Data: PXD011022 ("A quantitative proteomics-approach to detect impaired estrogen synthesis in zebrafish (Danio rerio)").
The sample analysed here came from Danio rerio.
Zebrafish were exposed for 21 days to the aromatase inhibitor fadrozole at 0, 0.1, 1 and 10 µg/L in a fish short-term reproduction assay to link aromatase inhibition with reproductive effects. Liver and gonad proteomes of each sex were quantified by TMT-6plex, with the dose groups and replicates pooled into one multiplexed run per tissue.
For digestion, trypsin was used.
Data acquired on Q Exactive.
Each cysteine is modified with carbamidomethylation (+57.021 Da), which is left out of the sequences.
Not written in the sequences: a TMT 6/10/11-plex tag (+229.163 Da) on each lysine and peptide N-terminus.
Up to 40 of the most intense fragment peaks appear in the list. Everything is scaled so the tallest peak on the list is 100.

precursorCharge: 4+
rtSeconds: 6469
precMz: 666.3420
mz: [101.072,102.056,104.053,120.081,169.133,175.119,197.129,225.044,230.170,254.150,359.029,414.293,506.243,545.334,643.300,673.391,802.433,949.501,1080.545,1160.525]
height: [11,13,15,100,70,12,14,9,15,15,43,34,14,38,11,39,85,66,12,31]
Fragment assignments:
| m/z | ion |
|---|---|
| 175.119 | y1 |
| 506.243 | y4 |
| 643.300 | y5 |
| 1160.525 | y10 |
| 414.293 | b2 |
| 545.334 | b3 |
| 673.391 | b4 |
| 802.433 | b5 |
| 949.501 | b6 |
| 1080.545 | b7 |
| 169.133 | int(PV-CO) |
| 197.129 | int(PV) |
| 254.150 | int(PVG) |
| 101.072 | imm(Q) |
| 102.056 | imm(E) |
| 104.053 | imm(M) |
| 120.081 | imm(F) |
| 230.170 | whole tag |
Peptide candidates:
* LAMQEFMILPVGAQNFHEAMR, 99%
Calculated monoisotopic mass: 2661.3432 Da | Matched intensity: 92% | Bonds covered: 10 of 20 | Protein match: Beta-enolase isoform X1 (eno3, A0AC58IJ50) | Position in protein: 163-183 | Taxon: Danio rerio